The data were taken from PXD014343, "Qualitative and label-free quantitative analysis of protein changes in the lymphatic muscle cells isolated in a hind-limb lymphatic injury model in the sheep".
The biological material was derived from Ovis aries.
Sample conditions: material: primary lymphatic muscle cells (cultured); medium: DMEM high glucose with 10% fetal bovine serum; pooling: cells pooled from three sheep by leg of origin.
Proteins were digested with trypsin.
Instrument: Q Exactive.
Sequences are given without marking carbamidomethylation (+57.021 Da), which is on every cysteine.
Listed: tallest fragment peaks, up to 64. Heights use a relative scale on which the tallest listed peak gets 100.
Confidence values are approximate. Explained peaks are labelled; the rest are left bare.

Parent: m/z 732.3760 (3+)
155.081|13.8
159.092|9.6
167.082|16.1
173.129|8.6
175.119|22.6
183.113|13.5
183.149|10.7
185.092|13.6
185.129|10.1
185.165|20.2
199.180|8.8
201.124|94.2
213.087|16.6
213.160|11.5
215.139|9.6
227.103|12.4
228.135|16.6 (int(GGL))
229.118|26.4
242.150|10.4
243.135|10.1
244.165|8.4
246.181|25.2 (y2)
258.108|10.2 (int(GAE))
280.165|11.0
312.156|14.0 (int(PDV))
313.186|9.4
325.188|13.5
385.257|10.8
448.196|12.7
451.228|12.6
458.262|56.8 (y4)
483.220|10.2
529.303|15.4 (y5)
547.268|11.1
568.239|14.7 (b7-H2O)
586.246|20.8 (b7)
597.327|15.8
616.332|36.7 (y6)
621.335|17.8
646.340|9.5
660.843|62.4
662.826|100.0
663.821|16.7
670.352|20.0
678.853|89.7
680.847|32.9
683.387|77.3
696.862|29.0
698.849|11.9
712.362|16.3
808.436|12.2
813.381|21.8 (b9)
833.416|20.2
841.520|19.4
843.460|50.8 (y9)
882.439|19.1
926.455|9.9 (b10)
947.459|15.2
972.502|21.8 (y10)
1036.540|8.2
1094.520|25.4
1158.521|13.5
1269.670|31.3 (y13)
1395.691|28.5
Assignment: VDGGGAEVQLPSLEGGLSAPDVK
ID confidence: fairly high
Chemical formula: C94H155N25O35; Calculated mass: 2194.1117 Da; Mass error: -2.5 ppm; Bonds covered: 9 of 22; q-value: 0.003; Measured neutral mass: 2194.106 Da; Stretches of unproven order: V1-E7, V8-Q9, P11-L13, G15-L17, P20-D21, V22-K23